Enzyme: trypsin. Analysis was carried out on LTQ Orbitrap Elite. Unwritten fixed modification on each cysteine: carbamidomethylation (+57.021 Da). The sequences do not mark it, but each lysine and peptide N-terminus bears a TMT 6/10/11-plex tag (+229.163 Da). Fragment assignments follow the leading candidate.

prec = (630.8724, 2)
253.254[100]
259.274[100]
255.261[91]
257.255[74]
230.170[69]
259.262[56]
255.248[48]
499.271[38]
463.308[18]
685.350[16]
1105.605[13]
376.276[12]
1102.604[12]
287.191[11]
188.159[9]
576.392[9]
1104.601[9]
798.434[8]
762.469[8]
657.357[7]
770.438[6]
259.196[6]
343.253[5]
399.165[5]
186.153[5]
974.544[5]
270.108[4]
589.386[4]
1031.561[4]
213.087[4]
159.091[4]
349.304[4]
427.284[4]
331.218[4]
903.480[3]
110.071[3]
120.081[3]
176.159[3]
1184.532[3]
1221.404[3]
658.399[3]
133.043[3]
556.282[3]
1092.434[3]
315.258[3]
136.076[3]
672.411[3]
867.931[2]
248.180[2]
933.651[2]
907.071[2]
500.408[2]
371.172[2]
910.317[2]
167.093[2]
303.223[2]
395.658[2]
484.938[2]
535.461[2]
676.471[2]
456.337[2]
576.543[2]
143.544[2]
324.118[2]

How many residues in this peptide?
It has 7 residues.

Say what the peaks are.
159.091 (Imm-W), 230.170 (tag ion), 259.196 (a1), 287.191 (b1), 376.276 (y1), 463.308 (y2), 499.271 (b3), 576.392 (y3), 657.357 (a4), 685.350 (b4), 762.469 (y4), 770.438 (a5), 798.434 (b5), 974.544 (y6)

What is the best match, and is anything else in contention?
GPDWISK
Confidence: high
Competing matches: n/a

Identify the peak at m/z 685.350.
At m/z 685.350 the ion is b4, which denotes the first 4 residues (GPDW), charge 1+.